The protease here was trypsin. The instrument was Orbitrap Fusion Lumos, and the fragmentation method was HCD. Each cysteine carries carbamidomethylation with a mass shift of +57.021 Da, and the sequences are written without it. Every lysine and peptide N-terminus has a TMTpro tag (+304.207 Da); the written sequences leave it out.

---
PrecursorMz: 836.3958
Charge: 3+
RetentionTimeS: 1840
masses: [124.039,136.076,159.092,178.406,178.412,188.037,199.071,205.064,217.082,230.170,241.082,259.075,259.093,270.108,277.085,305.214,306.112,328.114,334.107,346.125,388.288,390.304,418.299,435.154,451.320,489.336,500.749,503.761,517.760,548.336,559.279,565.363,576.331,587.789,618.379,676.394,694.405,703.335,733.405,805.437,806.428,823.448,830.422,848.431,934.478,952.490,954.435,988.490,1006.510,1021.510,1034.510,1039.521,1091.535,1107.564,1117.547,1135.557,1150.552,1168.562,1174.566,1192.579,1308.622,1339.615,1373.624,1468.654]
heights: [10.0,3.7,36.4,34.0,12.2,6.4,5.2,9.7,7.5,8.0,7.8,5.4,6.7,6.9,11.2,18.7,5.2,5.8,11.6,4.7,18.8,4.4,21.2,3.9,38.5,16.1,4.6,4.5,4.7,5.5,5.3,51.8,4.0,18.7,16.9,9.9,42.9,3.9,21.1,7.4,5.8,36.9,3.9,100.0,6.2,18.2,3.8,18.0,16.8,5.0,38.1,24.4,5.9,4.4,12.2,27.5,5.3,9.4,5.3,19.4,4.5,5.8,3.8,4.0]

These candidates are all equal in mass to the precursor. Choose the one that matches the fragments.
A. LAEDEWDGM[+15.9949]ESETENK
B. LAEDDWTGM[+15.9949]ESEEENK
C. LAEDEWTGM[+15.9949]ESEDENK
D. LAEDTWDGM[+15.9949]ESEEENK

The answer is B. Matched b and y fragment ions: 7 for A, 17 for B, 7 for C and 15 for D.

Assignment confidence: 99%
Identified fragments:
848.431: b5
565.363: y2
694.405: y3
451.320: y1
1034.510: b6
823.448: y4
159.092: immonium W
1135.557: b7
1039.521: y6
418.299: b1
733.405: b4
1192.579: b8
305.214: whole tag
952.490: y5
618.379: b3
1006.510: a6
489.336: b2
1117.547: b7-H2O
334.107: int GM[+15.9949]E
277.085: int M[+15.9949]E
676.394: y3-H2O
205.064: int GM[+15.9949]
1168.562: y7
241.082: int EE-H2O
217.082: int ES
805.437: y4-H2O
259.093: int EE
934.478: y5-H2O
1339.615: b9
806.428: y4-NH3
328.114: int ESE-H2O
548.336: y2-NH3
259.075: int M[+15.9949]E-H2O
1150.552: y7-H2O
1174.566: b8-H2O
306.112: int TGM[+15.9949]
199.071: int ES-H2O
1021.510: y6-H2O
346.125: int ESE
1308.622: y9-CH4SO
1107.564: a7
390.304: a1
1468.654: b10
830.422: b5-H2O
435.154: int TGM[+15.9949]E